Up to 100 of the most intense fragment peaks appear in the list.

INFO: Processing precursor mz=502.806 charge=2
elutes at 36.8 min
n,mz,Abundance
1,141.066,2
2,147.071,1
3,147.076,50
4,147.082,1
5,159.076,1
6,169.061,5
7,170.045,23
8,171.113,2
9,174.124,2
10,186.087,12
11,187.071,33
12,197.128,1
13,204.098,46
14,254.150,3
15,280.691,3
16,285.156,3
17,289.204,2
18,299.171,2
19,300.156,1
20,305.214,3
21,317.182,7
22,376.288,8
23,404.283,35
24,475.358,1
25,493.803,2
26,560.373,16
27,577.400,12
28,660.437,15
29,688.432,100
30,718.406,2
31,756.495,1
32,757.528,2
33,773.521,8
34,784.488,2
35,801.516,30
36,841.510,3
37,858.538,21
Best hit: (tmtpro)-QLAALGQ (favoured)
Precursor neutral mass: 1003.597 Da
Labelled peaks:
mz,ion
147.076,y1
171.113,internal-LG
186.087,y2-H2O
187.071,y2-NH3
204.098,y2
299.171,y3-H2O
300.156,y3-NH3
305.214,tag ion
317.182,y3
493.803,precursor-H2O(2+)
660.437,a4
688.432,b4
773.521,a5
784.488,b5-NH3
801.516,b5
841.510,b6-NH3
858.538,b6

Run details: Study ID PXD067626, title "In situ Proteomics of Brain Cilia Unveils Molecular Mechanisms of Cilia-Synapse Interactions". The specimen is from Mus musculus. Experimental condition: extract: streptavidin-enriched biotinylated proteins; fraction: fraction 6. The digestion used trypsin. Which fragmentation method? HCD.